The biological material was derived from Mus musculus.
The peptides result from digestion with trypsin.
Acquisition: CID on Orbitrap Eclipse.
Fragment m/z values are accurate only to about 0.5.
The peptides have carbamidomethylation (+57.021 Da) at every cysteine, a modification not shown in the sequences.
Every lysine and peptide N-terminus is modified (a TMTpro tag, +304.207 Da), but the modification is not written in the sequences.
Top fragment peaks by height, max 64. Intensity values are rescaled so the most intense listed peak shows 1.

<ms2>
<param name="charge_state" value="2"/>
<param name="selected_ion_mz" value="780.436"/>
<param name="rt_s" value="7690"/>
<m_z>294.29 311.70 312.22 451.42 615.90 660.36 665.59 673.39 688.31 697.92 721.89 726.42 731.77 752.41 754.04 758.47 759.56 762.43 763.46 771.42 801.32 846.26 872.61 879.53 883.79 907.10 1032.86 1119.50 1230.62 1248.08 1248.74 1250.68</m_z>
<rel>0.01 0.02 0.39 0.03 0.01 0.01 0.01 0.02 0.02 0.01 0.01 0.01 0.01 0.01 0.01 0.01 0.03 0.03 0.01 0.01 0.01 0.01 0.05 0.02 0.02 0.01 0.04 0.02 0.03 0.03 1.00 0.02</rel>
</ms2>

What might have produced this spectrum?
LEIVLCSEPPV
How sure: 99%

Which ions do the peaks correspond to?
y3+ (312.22), b4+ (759.56), b5+ (872.61), b8+ (1248.74), b8-H2O+ (1230.62)

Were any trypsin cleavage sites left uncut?
Missed sites: 0.